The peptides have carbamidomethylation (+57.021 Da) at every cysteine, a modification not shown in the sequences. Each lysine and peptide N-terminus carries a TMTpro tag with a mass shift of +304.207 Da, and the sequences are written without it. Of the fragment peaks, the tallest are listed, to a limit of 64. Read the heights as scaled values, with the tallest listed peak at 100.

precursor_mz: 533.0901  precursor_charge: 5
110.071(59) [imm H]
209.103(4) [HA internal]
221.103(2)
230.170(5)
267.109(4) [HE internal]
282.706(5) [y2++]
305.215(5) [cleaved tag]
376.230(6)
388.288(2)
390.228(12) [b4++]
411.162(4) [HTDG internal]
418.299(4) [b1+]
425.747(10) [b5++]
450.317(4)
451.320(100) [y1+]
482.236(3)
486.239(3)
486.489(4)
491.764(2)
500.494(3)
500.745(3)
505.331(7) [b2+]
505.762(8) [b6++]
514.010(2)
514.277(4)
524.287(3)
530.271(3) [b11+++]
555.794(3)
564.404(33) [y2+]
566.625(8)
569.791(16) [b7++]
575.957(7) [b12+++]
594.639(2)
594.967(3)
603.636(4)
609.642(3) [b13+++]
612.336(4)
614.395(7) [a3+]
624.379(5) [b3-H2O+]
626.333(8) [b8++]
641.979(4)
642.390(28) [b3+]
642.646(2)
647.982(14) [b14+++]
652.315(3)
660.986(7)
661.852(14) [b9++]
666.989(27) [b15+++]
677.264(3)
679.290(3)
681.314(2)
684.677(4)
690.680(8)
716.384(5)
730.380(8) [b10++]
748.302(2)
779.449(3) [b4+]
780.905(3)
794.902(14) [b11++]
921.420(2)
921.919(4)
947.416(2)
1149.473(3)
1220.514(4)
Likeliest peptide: LSHHACQIAHEHTDGVIK (very high, 99%)
Chemical formula: C103[13C]14H187N31[15N]4O33S
Precursor mass error: +1.5 ppm
Share of listed intensity explained: 76%
Bonds covered: 17 of 17
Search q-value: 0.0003
Protein match: Cytochrome P450 4A14 (Cyp4a14, O35728)
Organism: Mus musculus
Measured neutral mass: 2660.414 Da

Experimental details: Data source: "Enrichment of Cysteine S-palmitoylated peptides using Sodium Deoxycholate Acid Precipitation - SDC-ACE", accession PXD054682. The study's record names Acyrthosiphon pisum and Mus musculus. Recorded for this sample: material: tissue membrane protein fraction (pooled TMT mix of six tissues); tmt channels: kidney, heart, brain, liver, brown adipose tissue, white adipose tissue (2 replicates each), tissue mixture; extract: SDC-ACE enriched de-palmitoylated peptides; method: TMTpro labelling, high pH RP fractionation, Orbitrap Exploris 480, HCD; fraction: high pH fraction 05. For digestion, trypsin was used. The fragments were produced by HCD.